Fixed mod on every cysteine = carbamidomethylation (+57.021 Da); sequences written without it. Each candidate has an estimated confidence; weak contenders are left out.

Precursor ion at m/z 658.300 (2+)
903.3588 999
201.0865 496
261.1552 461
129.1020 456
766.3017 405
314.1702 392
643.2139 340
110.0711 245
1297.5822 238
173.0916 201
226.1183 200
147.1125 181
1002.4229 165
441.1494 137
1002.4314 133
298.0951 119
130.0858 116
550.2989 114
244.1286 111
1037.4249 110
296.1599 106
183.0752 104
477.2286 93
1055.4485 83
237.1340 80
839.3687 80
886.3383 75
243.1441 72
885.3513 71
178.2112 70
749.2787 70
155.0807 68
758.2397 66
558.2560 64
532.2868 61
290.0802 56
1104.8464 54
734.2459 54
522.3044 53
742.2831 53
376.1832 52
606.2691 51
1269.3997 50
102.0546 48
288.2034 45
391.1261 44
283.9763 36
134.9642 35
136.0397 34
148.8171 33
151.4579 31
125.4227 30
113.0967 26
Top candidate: EALVHCETDNK
Assignment confidence: 0.99
Modifications: only the fixed ones
Calculated mass: 1314.5874 Da
Bonds covered: 9 of 10
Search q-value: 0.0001
Measured neutral mass: 1314.585 Da
Peaks accounted for: 147.1125 [y1+]; 261.1552 [y2+]; 376.1832 [y3+]; 477.2286 [y4+]; 606.2691 [y5+]; 766.3017 [y6+]; 903.3588 [y7+]; 1002.4314 [y8+]; 558.2560 [y9++]; 201.0865 [b2+]; 314.1702 [b3+]; 550.2989 [b5+]; 839.3687 [b7+]; 1055.4485 [b9+]; 129.1020 [y1-H2O+]; 130.0858 [y1-NH3+]; 243.1441 [y2-H2O+]; 244.1286 [y2-NH3+]; 749.2787 [y6-NH3+]; 885.3513 [y7-H2O+]; 886.3383 [y7-NH3+]; 183.0752 [b2-H2O+]; 296.1599 [b3-H2O+]; 532.2868 [b5-H2O+]; 1037.4249 [b9-H2O+]; 102.0546 [a1+]; 173.0916 [a2+]; 522.3044 [a5+]; 237.1340 [VH internal]; 290.0802 [CE internal]; 298.0951 [HC internal]; 391.1261 [CET internal]; 110.0711 [imm. H]

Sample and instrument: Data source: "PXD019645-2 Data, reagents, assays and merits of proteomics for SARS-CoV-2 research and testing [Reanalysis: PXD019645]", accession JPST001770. The peptides result from digestion with trypsin. Spectrometer: Orbitrap Fusion Lumos.